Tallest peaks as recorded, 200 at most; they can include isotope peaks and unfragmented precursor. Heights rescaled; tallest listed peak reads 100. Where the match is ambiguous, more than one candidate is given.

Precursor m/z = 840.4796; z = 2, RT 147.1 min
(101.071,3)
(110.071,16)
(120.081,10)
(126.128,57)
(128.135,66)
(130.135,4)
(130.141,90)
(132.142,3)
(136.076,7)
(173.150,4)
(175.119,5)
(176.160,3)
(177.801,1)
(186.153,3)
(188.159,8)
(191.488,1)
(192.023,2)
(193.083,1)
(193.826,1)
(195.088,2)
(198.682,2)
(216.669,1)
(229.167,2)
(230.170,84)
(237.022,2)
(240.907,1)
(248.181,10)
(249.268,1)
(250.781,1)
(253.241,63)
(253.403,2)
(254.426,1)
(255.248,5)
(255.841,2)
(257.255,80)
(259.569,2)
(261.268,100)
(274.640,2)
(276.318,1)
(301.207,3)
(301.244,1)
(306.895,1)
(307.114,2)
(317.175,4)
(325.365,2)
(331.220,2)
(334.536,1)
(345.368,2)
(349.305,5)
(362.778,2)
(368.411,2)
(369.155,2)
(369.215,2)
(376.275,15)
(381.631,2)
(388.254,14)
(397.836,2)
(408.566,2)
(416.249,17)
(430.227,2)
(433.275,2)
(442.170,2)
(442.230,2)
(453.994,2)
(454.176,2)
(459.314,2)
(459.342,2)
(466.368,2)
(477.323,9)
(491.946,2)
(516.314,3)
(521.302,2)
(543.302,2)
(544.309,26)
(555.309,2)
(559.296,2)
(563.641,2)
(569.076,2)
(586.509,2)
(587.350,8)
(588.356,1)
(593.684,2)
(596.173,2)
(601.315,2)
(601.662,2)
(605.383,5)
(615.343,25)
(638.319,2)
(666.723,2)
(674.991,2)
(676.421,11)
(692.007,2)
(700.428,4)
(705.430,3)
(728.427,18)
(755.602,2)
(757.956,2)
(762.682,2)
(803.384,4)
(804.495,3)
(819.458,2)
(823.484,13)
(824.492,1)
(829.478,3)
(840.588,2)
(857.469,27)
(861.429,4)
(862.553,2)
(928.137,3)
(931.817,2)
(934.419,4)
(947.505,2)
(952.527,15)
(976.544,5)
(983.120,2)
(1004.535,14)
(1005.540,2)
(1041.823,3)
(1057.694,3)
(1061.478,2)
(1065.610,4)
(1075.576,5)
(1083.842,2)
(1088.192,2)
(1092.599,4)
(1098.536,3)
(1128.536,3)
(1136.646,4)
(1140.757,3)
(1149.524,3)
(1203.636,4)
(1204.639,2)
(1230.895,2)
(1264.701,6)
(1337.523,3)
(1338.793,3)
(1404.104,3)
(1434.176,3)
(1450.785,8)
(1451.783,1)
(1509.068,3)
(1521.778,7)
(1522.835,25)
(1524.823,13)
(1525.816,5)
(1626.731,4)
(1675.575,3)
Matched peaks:
- y1, 376.275
- y2, 477.323
- y3, 605.383
- y4, 676.421
- y5, 823.484
- y6, 952.527
- y7, 1065.610
- y8, 1136.646
- y9, 1264.701
- b1, 416.249
- b2, 544.309
- b3, 615.343
- b4, 728.427
- b5, 857.469
- b6, 1004.535
- b7, 1075.576
- b8, 1203.636
- y2-H2O, 459.314
- a1, 388.254
- a2, 516.314
- a3, 587.350
- a4, 700.428
- a5, 829.478
- a6, 976.544
- internal-QAIE, 442.230
- imm Q, 101.071
- imm F, 120.081
- whole tag, 230.170
- tag reporter, 126.128
- tag reporter, 128.135
- tag reporter, 130.135
- tag reporter, 130.141
- a3 iso1, 588.356
- y5 iso1, 824.492
- b6 iso1, 1005.540
- b8 iso1, 1204.639
Rank 1: (tmt)-WQAIEFAQTK(tmt) (high)
Molecular formula: C73[13C]8H124N16[15N]2O20
Species: Mytilus galloprovincialis
Precursor neutral mass: 1678.945 Da
Residues the ladder does not order: none

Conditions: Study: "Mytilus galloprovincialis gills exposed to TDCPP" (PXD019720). Species of origin: Mytilus galloprovincialis. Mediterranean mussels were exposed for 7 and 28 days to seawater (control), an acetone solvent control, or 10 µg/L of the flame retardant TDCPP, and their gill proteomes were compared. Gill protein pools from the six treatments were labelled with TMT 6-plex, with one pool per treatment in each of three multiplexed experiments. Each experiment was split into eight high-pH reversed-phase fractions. Recorded for this sample: run type: fraction series; material: gills; mixed conditions: control, solvent control (acetone) and TDCPP 10 µg/L at 7 and 28 days; extract: high pH reversed-phase peptide fraction; fraction: fraction 7. Protease for the digest: trypsin. The peptides were measured on LTQ Orbitrap Elite.